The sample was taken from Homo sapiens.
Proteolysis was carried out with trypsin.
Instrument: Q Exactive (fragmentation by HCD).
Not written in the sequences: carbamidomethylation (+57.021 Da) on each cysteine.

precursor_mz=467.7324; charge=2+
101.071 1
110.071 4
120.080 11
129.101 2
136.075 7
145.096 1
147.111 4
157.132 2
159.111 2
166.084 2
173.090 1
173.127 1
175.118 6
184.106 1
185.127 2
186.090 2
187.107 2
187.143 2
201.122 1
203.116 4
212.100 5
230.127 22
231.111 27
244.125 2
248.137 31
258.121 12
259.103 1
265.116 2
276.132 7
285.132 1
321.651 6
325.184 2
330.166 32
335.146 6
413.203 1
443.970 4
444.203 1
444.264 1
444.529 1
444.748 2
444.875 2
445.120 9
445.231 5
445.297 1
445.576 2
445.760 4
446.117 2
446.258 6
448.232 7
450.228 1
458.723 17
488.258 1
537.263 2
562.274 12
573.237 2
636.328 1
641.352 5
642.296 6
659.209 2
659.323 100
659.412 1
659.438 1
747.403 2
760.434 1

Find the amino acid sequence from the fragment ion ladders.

The precursor ion at m/z 467.7324 carries charge 2+, so its neutral mass is 933.450 Da.

y series from the C-terminal end, starting value H2O + H+ (19.018):
y1 175.118: +156.100 = R
y2 335.146: +160.028 = C(+57.02)
y3 448.232: +113.086 = L/I
y4 562.274: +114.042 = N
y5 659.323: +97.049 = P
Spacing between the final y ion and MH+: 275.13 = a gap that fits F + Q, or K + M(+15.99) (order open)

Putting the steps together: [275.13]PNLCR. This is not a full sequence. Any L could be I.

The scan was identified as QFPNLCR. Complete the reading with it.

275.13 = QF (calculated 275.127)
Peptide mass: 933.449 Da (calculated).

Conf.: 98%
Annotation: 101.071 is a1; 120.080 is imm F; 175.118 is y1; 184.106 is PN-28 internal; 212.100 is PN internal; 248.137 is a2; 258.121 is b2-18; 259.103 is b2-17; 276.132 is b2; 321.651 is y5-17^2+; 325.184 is PNL internal; 330.166 is y5^2+; 335.146 is y2; 448.232 is y3; 458.723 is precursor-18^2+; 562.274 is y4; 642.296 is y5-17; 659.323 is y5